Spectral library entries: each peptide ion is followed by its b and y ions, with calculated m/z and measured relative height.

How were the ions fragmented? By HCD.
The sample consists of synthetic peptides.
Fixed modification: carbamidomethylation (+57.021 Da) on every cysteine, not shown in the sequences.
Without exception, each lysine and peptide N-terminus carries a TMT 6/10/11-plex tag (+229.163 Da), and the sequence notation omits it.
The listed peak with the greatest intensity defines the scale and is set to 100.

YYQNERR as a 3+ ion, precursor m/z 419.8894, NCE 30
m/z 927.441 intensité 26 b_5 / m/z 798.398 intensité 5 b_4 / m/z 702.364 intensité 5 y_5 /
m/z 684.355 intensité 11 b_3 / m/z 574.306 intensité 5 y_4 / m/z 556.297 intensité 76 b_2 /
m/z 542.275 intensité 28 b_6++ / m/z 351.686 intensité 14 y_5++ / m/z 331.220 intensité 7 y_2 /
m/z 287.656 intensité 7 y_4++ / m/z 230.635 intensité 6 y_3++ / m/z 175.119 intensité 64 y_1 /
m/z 166.114 intensité 100 y_2++

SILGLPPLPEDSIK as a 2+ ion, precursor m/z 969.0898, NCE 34
m/z 1507.893 intensité 3 y_12 / m/z 1394.809 intensité 7 y_11 / m/z 1361.788 intensité 2 b_11 /
m/z 1337.788 intensité 3 y_10 / m/z 1224.704 intensité 100 y_9 / m/z 1127.651 intensité 17 y_8 /
m/z 1030.598 intensité 5 y_7 / m/z 1020.665 intensité 5 b_8 / m/z 917.514 intensité 42 y_6 /
m/z 820.461 intensité 1 y_5 / m/z 810.529 intensité 4 b_6 / m/z 713.476 intensité 91 b_5 /
m/z 691.419 intensité 7 y_4 / m/z 612.855 intensité 45 y_9++ / m/z 600.392 intensité 90 b_4 /
m/z 576.392 intensité 32 y_3 / m/z 543.370 intensité 23 b_3 / m/z 515.803 intensité 1 y_7++ /
m/z 489.360 intensité 5 y_2 / m/z 430.286 intensité 25 b_2 / m/z 376.276 intensité 18 y_1 /
m/z 317.202 intensité 15 b_1

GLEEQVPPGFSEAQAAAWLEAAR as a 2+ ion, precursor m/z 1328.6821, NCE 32
m/z 1870.945 intensité 1 y_18 / m/z 1771.876 intensité 25 y_17 / m/z 1674.823 intensité 3 y_16 /
m/z 1577.771 intensité 2 y_15 / m/z 1520.749 intensité 1 y_14 / m/z 1373.681 intensité 2 y_13 /
m/z 1283.683 intensité 2 b_10 / m/z 1157.606 intensité 4 y_11 / m/z 1086.569 intensité 2 y_10 /
m/z 982.541 intensité 5 b_7 / m/z 958.510 intensité 3 y_9 / m/z 887.473 intensité 4 y_8 /
m/z 885.488 intensité 100 b_6 / m/z 816.436 intensité 3 y_7 / m/z 786.419 intensité 63 b_5 /
m/z 745.399 intensité 4 y_6 / m/z 658.361 intensité 13 b_4 / m/z 559.320 intensité 3 y_5 /
m/z 529.318 intensité 10 b_3 / m/z 446.236 intensité 3 y_4 / m/z 400.276 intensité 5 b_2 /
m/z 317.193 intensité 5 y_3 / m/z 287.192 intensité 3 b_1 / m/z 246.156 intensité 1 y_2 /
m/z 175.119 intensité 4 y_1

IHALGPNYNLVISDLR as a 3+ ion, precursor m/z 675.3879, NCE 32
m/z 1360.722 intensité 5 y_12 / m/z 1303.700 intensité 4 y_11 / m/z 1209.658 intensité 4 b_9 /
m/z 1206.648 intensité 10 y_10 / m/z 1095.615 intensité 4 b_8 / m/z 1092.605 intensité 18 y_9 /
m/z 932.552 intensité 11 b_7 / m/z 929.541 intensité 45 y_8 / m/z 818.509 intensité 1 b_6 /
m/z 815.499 intensité 43 y_7 / m/z 721.456 intensité 57 b_5 / m/z 711.409 intensité 6 b_11++ /
m/z 702.414 intensité 91 y_6 / m/z 680.865 intensité 6 y_12++ / m/z 664.434 intensité 64 b_4 /
m/z 661.875 intensité 56 b_10++ / m/z 652.354 intensité 9 y_11++ / m/z 605.333 intensité 100 b_9++ /
m/z 603.346 intensité 85 y_5 / m/z 551.350 intensité 53 b_3 / m/z 548.311 intensité 53 b_8++ /
m/z 490.262 intensité 27 y_4 / m/z 480.313 intensité 32 b_2 / m/z 466.779 intensité 70 b_7++ /
m/z 409.758 intensité 6 b_6++ / m/z 403.230 intensité 5 y_3 / m/z 361.232 intensité 32 b_5++ /
m/z 343.254 intensité 13 b_1 / m/z 332.721 intensité 7 b_4++ / m/z 288.203 intensité 89 y_2 /
m/z 276.179 intensité 20 b_3++ / m/z 240.660 intensité 17 b_2++ / m/z 175.119 intensité 11 y_1

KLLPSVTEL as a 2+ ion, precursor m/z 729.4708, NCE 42
m/z 1096.749 intensité 1 b_6 / m/z 997.681 intensité 10 b_5 / m/z 910.649 intensité 1 b_4 /
m/z 813.596 intensité 26 b_3 / m/z 700.512 intensité 29 b_2 / m/z 663.924 intensité 3 b_8++ /
m/z 645.345 intensité 1 y_6 / m/z 599.402 intensité 10 b_7++ / m/z 587.428 intensité 41 b_1 /
m/z 548.878 intensité 18 b_6++ / m/z 499.344 intensité 100 b_5++ / m/z 455.828 intensité 14 b_4++ /
m/z 362.192 intensité 3 y_3 / m/z 261.145 intensité 1 y_2 / m/z 132.102 intensité 7 y_1

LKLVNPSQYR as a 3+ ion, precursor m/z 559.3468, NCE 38
m/z 1026.708 intensité 3 b_5 / m/z 976.521 intensité 8 y_8 / m/z 912.665 intensité 2 b_4 /
m/z 863.437 intensité 12 y_7 / m/z 813.596 intensité 3 b_3 / m/z 764.369 intensité 29 y_6 /
m/z 751.461 intensité 10 b_9++ / m/z 700.512 intensité 3 b_2 / m/z 669.929 intensité 17 b_8++ /
m/z 667.393 intensité 21 y_9++ / m/z 650.326 intensité 35 y_5 / m/z 605.900 intensité 26 b_7++ /
m/z 562.384 intensité 7 b_6++ / m/z 553.273 intensité 5 y_4 / m/z 513.857 intensité 100 b_5++ /
m/z 466.241 intensité 4 y_3 / m/z 456.836 intensité 60 b_4++ / m/z 407.302 intensité 62 b_3++ /
m/z 350.760 intensité 38 b_2++ / m/z 343.254 intensité 15 b_1 / m/z 338.182 intensité 6 y_2 /
m/z 325.666 intensité 6 y_5++ / m/z 175.119 intensité 40 y_1

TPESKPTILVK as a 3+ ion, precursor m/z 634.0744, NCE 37
m/z 1343.903 intensité 1 y_8 / m/z 1312.788 intensité 1 b_8 / m/z 1199.704 intensité 2 b_7 /
m/z 1001.603 intensité 4 b_5 / m/z 899.613 intensité 65 y_6 / m/z 802.560 intensité 6 y_5 /
m/z 785.503 intensité 100 y_10++ / m/z 762.974 intensité 13 b_10++ / m/z 736.976 intensité 3 y_9++ /
m/z 713.440 intensité 24 b_9++ / m/z 701.512 intensité 11 y_4 / m/z 672.455 intensité 25 y_8++ /
m/z 656.897 intensité 22 b_8++ / m/z 644.345 intensité 6 b_4 / m/z 628.939 intensité 5 y_7++ /
m/z 600.355 intensité 23 b_7++ / m/z 588.428 intensité 37 y_3 / m/z 557.313 intensité 13 b_3 /
m/z 549.832 intensité 2 b_6++ / m/z 501.305 intensité 33 b_5++ / m/z 475.344 intensité 31 y_2 /
m/z 376.276 intensité 46 y_1 / m/z 331.218 intensité 70 b_1

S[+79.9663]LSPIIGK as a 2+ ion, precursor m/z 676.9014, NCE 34
m/z 977.527 intensité 9 b_7 / m/z 956.634 intensité 20 y_7 / m/z 920.506 intensité 7 b_6 /
m/z 843.550 intensité 35 y_6 / m/z 807.422 intensité 7 b_5 / m/z 756.518 intensité 100 y_5 /
m/z 659.465 intensité 6 y_4 / m/z 597.285 intensité 11 b_3 / m/z 546.381 intensité 50 y_3 /
m/z 510.253 intensité 2 b_2 / m/z 433.297 intensité 78 y_2 / m/z 397.169 intensité 40 b_1 /
m/z 378.763 intensité 4 y_5++ / m/z 376.276 intensité 65 y_1 / m/z 330.236 intensité 6 y_4++

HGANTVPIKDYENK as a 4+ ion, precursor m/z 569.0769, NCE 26
m/z 809.447 intensité 5 b_6 / m/z 732.927 intensité 100 y_8++ / m/z 710.378 intensité 6 b_5 /
m/z 684.400 intensité 2 y_7++ / m/z 627.858 intensité 2 y_6++ / m/z 619.361 intensité 1 y_3 /
m/z 609.331 intensité 2 b_4 / m/z 495.288 intensité 2 b_3 / m/z 490.319 intensité 2 y_2 /
m/z 488.954 intensité 14 y_8+++ / m/z 405.227 intensité 3 b_6++ / m/z 355.693 intensité 21 b_5++ /
m/z 305.169 intensité 5 b_4++

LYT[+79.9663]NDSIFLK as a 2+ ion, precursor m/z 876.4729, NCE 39
m/z 1065.614 intensité 16 y_7 / m/z 951.571 intensité 8 y_6 / m/z 749.512 intensité 11 y_4 /
m/z 636.428 intensité 59 y_3 / m/z 506.318 intensité 34 b_2 / m/z 489.360 intensité 42 y_2 /
m/z 376.276 intensité 91 y_1 / m/z 343.254 intensité 100 b_1

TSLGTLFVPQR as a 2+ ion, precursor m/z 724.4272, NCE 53
m/z 1117.636 intensité 2 y_10 / m/z 802.487 intensité 17 b_6 / m/z 759.451 intensité 3 y_6 /
m/z 689.403 intensité 77 b_5 / m/z 646.367 intensité 9 y_5 / m/z 588.355 intensité 64 b_4 /
m/z 531.334 intensité 31 b_3 / m/z 499.299 intensité 6 y_4 / m/z 418.250 intensité 53 b_2 /
m/z 400.230 intensité 54 y_3 / m/z 331.218 intensité 56 b_1 / m/z 303.178 intensité 9 y_2 /
m/z 175.119 intensité 100 y_1

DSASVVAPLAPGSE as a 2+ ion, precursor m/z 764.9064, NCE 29
m/z 1140.646 intensité 36 b_10 / m/z 1069.609 intensité 22 b_9 / m/z 859.472 intensité 58 b_7 /
m/z 788.435 intensité 32 b_6 / m/z 689.367 intensité 17 b_5 / m/z 670.341 intensité 7 y_7 /
m/z 590.298 intensité 5 b_4 / m/z 503.266 intensité 3 b_3 / m/z 460.204 intensité 11 y_5 /
m/z 389.167 intensité 100 y_4 / m/z 345.197 intensité 8 b_1 / m/z 292.114 intensité 5 y_3 /
m/z 235.092 intensité 8 y_2 / m/z 148.060 intensité 5 y_1

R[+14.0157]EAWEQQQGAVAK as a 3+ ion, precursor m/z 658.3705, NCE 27
m/z 1427.723 intensité 2 b_10 / m/z 1171.606 intensité 4 b_7 / m/z 1058.616 intensité 2 y_8 /
m/z 1043.547 intensité 6 b_6 / m/z 930.557 intensité 4 y_7 / m/z 915.489 intensité 5 b_5 /
m/z 802.498 intensité 15 y_6 / m/z 799.418 intensité 10 b_12++ / m/z 786.446 intensité 2 b_4 /
m/z 763.899 intensité 46 b_11++ / m/z 714.365 intensité 65 b_10++ / m/z 678.847 intensité 41 b_9++ /
m/z 674.440 intensité 66 y_5 / m/z 650.336 intensité 100 b_8++ / m/z 617.418 intensité 17 y_4 /
m/z 586.307 intensité 46 b_7++ / m/z 546.381 intensité 36 y_3 / m/z 529.811 intensité 2 y_8++ /
m/z 522.277 intensité 14 b_6++ / m/z 465.782 intensité 3 y_7++ / m/z 458.248 intensité 16 b_5++ /
m/z 447.313 intensité 57 y_2 / m/z 401.753 intensité 4 y_6++ / m/z 376.276 intensité 18 y_1 /
m/z 300.687 intensité 2 b_3++ / m/z 273.694 intensité 2 y_3++ / m/z 265.168 intensité 4 b_2++